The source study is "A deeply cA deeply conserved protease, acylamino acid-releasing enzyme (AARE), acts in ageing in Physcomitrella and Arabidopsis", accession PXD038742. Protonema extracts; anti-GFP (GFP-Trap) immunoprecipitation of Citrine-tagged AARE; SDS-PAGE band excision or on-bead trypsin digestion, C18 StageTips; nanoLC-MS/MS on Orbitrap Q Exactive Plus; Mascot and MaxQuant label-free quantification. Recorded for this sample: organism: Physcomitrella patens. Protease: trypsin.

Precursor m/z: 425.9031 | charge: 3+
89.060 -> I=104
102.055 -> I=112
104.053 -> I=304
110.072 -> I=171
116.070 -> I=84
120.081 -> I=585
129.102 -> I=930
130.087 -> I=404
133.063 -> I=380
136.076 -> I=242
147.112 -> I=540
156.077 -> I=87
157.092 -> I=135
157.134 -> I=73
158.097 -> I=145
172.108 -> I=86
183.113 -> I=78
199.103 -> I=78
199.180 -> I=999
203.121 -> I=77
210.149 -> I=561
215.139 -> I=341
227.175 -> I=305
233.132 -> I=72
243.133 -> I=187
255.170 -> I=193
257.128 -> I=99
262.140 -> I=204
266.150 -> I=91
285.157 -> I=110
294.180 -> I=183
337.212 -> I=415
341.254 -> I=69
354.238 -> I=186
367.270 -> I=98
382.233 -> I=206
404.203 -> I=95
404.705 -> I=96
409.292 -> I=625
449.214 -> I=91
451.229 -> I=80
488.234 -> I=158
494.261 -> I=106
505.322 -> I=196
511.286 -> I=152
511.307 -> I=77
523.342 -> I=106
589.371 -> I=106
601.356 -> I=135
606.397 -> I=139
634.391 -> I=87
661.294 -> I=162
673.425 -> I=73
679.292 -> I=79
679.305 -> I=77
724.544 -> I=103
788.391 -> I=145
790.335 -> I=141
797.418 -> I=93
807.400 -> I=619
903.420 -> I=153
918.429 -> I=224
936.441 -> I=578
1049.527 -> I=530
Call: LLLEYRPEDK (99%)
Modifications: none | Precursor error: +0.3 ppm | Intensity explained: 43% | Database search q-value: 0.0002 | Source protein: 60S ribosomal protein L7a (LOC112290213, A9RZI8) | Position in protein: 96-105 | Neutral mass: 1274.687 Da
Fragment annotation:
a2	199.180
y1-H2O	129.102
y6	807.400
y7	936.441
y1	147.112
y8	1049.527
y1-NH3	130.087
b2	227.175
immonium Y	136.076
y7-H2O	918.429
y2	262.140
y4	488.234
immonium E	102.055
y6++ isotope	404.705
y6++	404.203
int. EYR	449.214